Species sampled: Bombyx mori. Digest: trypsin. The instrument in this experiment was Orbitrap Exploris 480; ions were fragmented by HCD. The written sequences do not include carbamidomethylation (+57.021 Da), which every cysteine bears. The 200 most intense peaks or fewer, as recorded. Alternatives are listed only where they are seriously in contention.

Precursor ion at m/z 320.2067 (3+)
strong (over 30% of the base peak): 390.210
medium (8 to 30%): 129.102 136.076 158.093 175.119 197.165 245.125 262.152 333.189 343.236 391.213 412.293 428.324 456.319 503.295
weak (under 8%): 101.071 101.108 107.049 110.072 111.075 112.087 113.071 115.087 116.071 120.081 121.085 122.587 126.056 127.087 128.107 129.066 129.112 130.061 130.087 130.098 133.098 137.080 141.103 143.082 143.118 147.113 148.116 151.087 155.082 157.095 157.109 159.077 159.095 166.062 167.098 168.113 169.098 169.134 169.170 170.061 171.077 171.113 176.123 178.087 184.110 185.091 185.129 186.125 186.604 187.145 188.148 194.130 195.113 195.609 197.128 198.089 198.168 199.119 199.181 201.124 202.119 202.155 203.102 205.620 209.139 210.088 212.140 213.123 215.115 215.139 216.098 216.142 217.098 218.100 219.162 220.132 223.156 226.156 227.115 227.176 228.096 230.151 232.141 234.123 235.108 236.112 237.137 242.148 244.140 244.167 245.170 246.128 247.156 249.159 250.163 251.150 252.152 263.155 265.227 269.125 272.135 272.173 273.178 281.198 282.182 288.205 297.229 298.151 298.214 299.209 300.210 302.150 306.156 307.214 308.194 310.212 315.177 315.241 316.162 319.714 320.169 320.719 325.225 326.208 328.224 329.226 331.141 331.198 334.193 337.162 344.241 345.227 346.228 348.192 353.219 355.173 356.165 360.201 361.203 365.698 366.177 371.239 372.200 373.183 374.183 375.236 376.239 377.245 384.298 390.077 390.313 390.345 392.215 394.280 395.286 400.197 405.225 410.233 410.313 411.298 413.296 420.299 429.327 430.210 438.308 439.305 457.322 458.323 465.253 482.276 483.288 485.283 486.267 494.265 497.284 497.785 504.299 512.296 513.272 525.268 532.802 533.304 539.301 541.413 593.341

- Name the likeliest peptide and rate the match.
  KTLLIGASR [very high]

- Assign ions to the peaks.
  101.07	int(GA-CO)
101.11	a1
112.09	imm. R-NH3
129.07	int(GA)
129.11	imm. R
143.12	int(IG-CO)
157.11	y1-H2O
158.09	y1-NH3
159.08	int(AS)
159.10	y1-NH3 iso1
167.10	y3++
171.11	int(IG)
175.12	y1
176.12	y1 iso1
186.60	y4-H2O++
187.15	int(TL-CO)
188.15	int(TL-CO) iso1
195.61	y4++
197.13	int(TL-H2O)
198.09	int(GAS-H2O)
199.18	int(LL-CO)
202.16	a2
212.14	b2-H2O
213.12	b2-NH3
215.14	int(TL)
216.10	int(GAS)
216.14	int(TL) iso1
227.18	int(LL)
230.15	b2
242.15	int(IGA)
244.14	y2-H2O
245.13	y2-NH3
246.13	y2-NH3 iso1
252.15	y5++
262.15	y2
263.16	y2 iso1
310.21	int(TLL-H2O)
315.18	y3-H2O
315.24	a3
316.16	y3-NH3
325.23	b3-H2O
326.21	b3-NH3
328.22	int(TLL)
329.23	int(TLL) iso1
333.19	y3
334.19	y3 iso1
343.24	b3
344.24	b3 iso1
372.20	y4-H2O
373.18	y4-NH3
374.18	y4-NH3 iso1
390.21	y4
391.21	y4 iso1
392.22	y4 iso2
428.32	a4
429.33	a4 iso1
438.31	b4-H2O
456.32	b4
457.32	b4 iso1
458.32	b4 iso2
485.28	y5-H2O
486.27	y5-NH3
503.30	y5
504.30	y5 iso1

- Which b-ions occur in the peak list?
  b2, b3 and b4.

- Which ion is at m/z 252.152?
  The m/z 252.152 peak is y5++, meaning the last 5 residues (IGASR), charge 2+.

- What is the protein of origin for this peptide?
  Peptidase C1A papain C-terminal domain-containing protein (A0A8R1WHM5), residues 489 to 497; the same sequence is also encoded elsewhere (other genes: 2).